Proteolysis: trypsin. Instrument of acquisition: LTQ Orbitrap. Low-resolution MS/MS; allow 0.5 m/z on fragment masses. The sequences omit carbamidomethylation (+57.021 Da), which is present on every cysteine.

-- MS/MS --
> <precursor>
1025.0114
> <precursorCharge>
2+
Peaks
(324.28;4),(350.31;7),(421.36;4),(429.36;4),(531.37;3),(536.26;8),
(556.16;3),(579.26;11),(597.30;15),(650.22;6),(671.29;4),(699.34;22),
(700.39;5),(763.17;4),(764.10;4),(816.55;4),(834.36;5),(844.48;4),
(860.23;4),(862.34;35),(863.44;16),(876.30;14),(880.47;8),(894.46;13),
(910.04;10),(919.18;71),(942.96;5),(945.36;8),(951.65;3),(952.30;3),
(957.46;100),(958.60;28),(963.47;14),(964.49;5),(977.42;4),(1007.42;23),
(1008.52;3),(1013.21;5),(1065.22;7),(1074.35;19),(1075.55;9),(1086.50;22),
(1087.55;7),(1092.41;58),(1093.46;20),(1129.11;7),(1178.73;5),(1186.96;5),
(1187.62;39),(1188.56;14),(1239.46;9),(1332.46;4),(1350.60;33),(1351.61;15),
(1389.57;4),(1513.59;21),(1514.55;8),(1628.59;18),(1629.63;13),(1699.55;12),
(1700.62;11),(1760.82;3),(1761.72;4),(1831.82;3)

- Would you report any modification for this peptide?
  None.

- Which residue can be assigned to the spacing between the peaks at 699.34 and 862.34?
  Gap of 163.00 observed, consistent with residue mass 163.06 for tyrosine (Y).

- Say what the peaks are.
  - y5, 531.37
- y8, 860.23
- y9, 957.46
- y10, 1086.50
- y11, 1187.62
- y12, 1350.60
- y13, 1513.59
- y14, 1628.59
- y15, 1699.55
- y16++, 919.18
- b3, 350.31
- b4, 421.36
- b5, 536.26
- b6, 699.34
- b7, 862.34
- b8, 963.47
- b9, 1092.41
- b12, 1389.57
- b15, 1760.82
- b16, 1831.82
- y12-H2O, 1332.46
- y16-H2O++, 910.04
- b7-H2O, 844.48
- b8-H2O, 945.36
- b9-H2O, 1074.35
- a6, 671.29
- a7, 834.36
- b6 isotope, 700.39
- b7 isotope, 863.44
- y9 isotope, 958.60
- b8 isotope, 964.49
- b9-H2O isotope, 1075.55
- y10 isotope, 1087.55
- b9 isotope, 1093.46
- y11 isotope, 1188.56
- y12 isotope, 1351.61
- y13 isotope, 1514.55
- y15 isotope, 1700.62
- b15 isotope, 1761.72

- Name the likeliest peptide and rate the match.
  LVHADYYTEPSLEELAAK (confidence 99%)

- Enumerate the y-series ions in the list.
  y5, y8, y9, y10, y11, y12, y13, y14, y15 and y16.

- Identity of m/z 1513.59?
  m/z 1513.59 is assigned as y13, that is, the last 13 residues (YYTEPSLEELAAK), charge 1+.